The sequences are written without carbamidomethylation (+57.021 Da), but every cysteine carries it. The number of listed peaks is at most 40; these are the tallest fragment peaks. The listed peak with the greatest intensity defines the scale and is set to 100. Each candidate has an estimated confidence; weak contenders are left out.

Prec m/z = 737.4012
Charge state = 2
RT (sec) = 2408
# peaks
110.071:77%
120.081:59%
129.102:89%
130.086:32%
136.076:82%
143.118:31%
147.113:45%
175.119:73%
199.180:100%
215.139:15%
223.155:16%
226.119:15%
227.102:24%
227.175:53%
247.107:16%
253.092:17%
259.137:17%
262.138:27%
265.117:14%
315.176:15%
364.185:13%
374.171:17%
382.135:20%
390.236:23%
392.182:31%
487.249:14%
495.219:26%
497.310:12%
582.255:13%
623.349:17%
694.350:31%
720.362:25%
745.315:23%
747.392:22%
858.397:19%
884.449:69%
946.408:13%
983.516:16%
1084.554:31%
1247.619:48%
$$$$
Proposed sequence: IIYTVHDEIKDK
Certainty: 99%
Formula: C67H108N16O21
Precursor error: +0.2 ppm
Intensity explained: 63%
Bonds covered: 8 of 11
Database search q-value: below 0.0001
Species: Schistosoma mansoni
Precursor neutral mass: 1472.788 Da
Order taken from the database: D7-I9
Fragment matches: 110.07 -> imm. H, 129.10 -> y1-H2O, 130.09 -> y1-NH3, 136.08 -> imm. Y, 147.11 -> y1, 199.18 -> a2, 227.18 -> b2, 247.11 -> int. YT-H2O, 253.09 -> int. HD, 262.14 -> y2, 265.12 -> int. YT, 364.19 -> int. YTV, 382.14 -> int. HDE, 390.24 -> b3, 495.22 -> int. HDEI, 747.39 -> y6, 884.45 -> y7, 983.52 -> y8, 1084.55 -> b9, 1247.62 -> y10

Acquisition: Sample organism: Schistosoma mansoni. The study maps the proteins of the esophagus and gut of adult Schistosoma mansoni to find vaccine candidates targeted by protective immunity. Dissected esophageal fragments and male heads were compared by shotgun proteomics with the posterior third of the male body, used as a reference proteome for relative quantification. Experimental condition: material: male posterior third (back end); time: adult, 45 days after mouse infection; sex: male. Cleaved with trypsin.